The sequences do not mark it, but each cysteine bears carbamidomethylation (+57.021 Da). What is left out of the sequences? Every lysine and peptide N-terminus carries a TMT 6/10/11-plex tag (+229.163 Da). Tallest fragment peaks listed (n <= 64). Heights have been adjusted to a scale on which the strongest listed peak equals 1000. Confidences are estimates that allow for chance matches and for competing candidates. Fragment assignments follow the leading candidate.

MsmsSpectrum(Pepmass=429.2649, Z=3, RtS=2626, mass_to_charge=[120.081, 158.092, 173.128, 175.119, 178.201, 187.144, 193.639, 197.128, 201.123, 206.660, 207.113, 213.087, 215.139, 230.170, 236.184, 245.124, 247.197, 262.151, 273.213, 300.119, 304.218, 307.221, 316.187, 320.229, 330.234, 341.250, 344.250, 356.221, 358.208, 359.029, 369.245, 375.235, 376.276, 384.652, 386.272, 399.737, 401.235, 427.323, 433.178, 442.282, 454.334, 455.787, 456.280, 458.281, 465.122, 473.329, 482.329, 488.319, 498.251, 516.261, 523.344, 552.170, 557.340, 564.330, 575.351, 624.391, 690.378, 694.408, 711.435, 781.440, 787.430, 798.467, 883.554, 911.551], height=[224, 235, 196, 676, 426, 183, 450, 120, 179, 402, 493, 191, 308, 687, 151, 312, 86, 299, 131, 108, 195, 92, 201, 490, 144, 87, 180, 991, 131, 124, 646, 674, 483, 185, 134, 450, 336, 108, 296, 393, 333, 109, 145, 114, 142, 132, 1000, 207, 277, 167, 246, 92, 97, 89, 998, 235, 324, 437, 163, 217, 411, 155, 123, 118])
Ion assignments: 175.12 y1+, 262.15 y2+, 375.24 y3+, 488.32 y4+, 575.35 y5+, 690.38 y6+, 787.43 y7+, 386.27 b1+, 193.64 b1++, 711.44 b4+, 356.22 b4++, 798.47 b5+, 399.74 b5++, 911.55 b6+, 456.28 b6++, 158.09 y1-NH3+, 245.12 y2-NH3+, 358.21 y3-NH3+, 557.34 y5-H2O+, 482.33 b2-NH3+, 694.41 b4-NH3+, 781.44 b5-NH3+, 883.55 a6+, 173.13 internal-SI-CO, 201.12 internal-SI, 213.09 internal-PD, 300.12 internal-PDS, 230.17 tag ion
Proposed peptide: RIPDSIISR, probability 99%
PTMs: only the fixed ones | Monoisotopic mass: 1284.7717 Da | Error: +0.9 ppm | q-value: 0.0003 | Protein: Gephyrin (Gphn, A0JNY3) | Residues: 279-287 | Species: Mus musculus | Measured neutral mass: 1284.773 Da | Stretches of unproven order: none

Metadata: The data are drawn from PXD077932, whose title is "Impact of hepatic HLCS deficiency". The analysed material came from Mus musculus. Recorded for this sample: run type: fraction series; material: liver; genotype: Hlcs floxed; time: 24 h fasted; tmt mix: eGFP-injected control and iCre-injected Hlcs liver knockout; fraction: 3. The digest was prepared with trypsin. Acquisition details: instrument Orbitrap Fusion Lumos, fragmentation HCD.